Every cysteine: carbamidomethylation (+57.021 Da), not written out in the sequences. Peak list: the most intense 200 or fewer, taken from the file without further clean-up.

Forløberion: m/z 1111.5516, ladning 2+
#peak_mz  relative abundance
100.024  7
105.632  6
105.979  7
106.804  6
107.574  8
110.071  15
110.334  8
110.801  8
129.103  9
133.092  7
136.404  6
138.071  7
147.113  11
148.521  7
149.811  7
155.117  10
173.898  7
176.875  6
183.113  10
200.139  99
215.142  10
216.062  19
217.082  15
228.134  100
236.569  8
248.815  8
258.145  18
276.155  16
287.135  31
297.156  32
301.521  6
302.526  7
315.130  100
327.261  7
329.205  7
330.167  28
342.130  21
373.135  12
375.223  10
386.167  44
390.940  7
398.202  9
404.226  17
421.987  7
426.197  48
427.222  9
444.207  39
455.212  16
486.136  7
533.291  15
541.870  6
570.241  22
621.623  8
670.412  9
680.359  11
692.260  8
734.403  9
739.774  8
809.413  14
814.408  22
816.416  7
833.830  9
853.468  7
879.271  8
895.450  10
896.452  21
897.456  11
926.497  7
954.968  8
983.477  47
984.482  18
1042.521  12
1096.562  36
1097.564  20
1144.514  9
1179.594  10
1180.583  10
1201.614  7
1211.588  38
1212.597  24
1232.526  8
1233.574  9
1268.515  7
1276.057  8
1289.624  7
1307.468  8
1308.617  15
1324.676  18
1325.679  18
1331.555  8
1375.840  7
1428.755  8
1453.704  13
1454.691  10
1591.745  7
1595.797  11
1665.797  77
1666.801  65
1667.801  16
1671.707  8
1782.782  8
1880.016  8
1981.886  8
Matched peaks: 404.226 y3, 809.413 y6, 896.452 y7, 983.477 y8, 1096.562 y9, 1211.588 y10, 1324.676 y11, 1453.704 y12, 1665.797 y14, 228.134 b2, 444.207 b4, 297.156 b3-H2O, 426.197 b4-H2O, 1308.617 b12-H2O, 200.139 a2, 330.167 internal-ISE, 342.130 internal-PDE, 455.212 internal-ELPD, 570.241 internal-PDEID, 897.456 y7 iso1, 984.482 y8 iso1, 1097.564 y9 iso1, 1212.597 y10 iso1, 1325.679 y11 iso1, 1666.801 y14 iso1, 1667.801 y14 iso2
Potential peptides:
#1 NISELPDEIDISSYIEQTR (confident)
Modified residues: none
Formula: C95H152N24O37
Monoisotopic mass: 2221.0750 Da
Precursor error: +6.1 ppm
Bond coverage: 11 of 18
From protein: Spliceosome RNA helicase DDX39B (DDX39B, Q13838)
Protein positions: 410-428
Taxon: Homo sapiens
Order taken from the database: N1-I2, S3-E4, P6-D7, Y14-E16, Q17-R19

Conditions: The biological source of the sample is Homo sapiens. Ions fragmented via HCD.